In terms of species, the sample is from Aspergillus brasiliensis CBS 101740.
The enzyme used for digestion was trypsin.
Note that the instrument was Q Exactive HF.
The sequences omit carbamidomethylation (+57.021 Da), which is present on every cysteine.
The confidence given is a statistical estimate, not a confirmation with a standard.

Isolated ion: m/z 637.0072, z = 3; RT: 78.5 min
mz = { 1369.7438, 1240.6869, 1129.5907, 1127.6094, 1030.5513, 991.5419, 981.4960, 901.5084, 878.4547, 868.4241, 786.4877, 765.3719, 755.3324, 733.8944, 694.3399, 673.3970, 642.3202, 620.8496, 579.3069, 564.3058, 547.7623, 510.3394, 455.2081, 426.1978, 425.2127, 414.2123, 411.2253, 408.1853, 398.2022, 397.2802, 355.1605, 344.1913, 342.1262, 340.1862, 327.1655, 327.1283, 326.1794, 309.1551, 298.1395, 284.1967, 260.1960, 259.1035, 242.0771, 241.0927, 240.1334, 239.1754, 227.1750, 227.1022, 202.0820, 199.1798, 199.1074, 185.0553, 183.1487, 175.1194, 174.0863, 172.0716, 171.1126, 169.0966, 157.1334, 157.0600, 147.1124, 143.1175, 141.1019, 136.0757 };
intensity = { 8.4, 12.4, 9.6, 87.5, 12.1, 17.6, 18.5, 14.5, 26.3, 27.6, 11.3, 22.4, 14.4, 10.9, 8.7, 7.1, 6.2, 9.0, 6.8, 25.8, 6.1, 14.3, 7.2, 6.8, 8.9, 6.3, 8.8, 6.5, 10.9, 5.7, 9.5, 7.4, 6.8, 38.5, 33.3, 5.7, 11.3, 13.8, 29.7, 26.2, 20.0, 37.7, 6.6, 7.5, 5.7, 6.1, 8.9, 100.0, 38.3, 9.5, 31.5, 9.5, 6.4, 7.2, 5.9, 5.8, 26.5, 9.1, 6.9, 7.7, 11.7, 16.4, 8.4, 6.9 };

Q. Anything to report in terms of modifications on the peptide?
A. No modifications to list.

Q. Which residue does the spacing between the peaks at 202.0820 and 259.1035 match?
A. The residue matching the gap of 57.0215 is glycine (G), residue mass 57.0215.

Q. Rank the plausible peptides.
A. SNGLAPELPEDLYHLIK - confident, 99%

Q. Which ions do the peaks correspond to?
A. {"Y immonium": 136.0757, "y1": 147.1124, "a2": 174.0863, "b2-NH3": 185.0553, "b2": 202.0820, "b3-H2O": 241.0927, "b3-NH3": 242.0771, "b3": 259.1035, "y2": 260.1960, "APE internal": 298.1395, "PEL internal": 340.1862, "PED internal": 342.1262, "b4-NH3": 355.1605, "LAPE internal": 411.2253, "LYH internal": 414.2123, "b5-H2O": 425.2127, "b5-NH3": 426.1978, "y4": 510.3394, "y9^2+": 564.3058, "y10^2+": 620.8496, "y5": 673.3970, "y12^2+": 733.8944, "PEDLYH internal": 755.3324, "b8-NH3": 765.3719, "y6": 786.4877, "y7": 901.5084, "y8": 1030.5513, "y9": 1127.6094, "y10": 1240.6869, "y11": 1369.7438}
Probable co-eluting peptide: VAILIADGFDLK (2+, m/z 637.87): b2 171.1126, b3 284.1967, b4 397.2802, y6 694.3399, y8 878.4547, y9 991.5419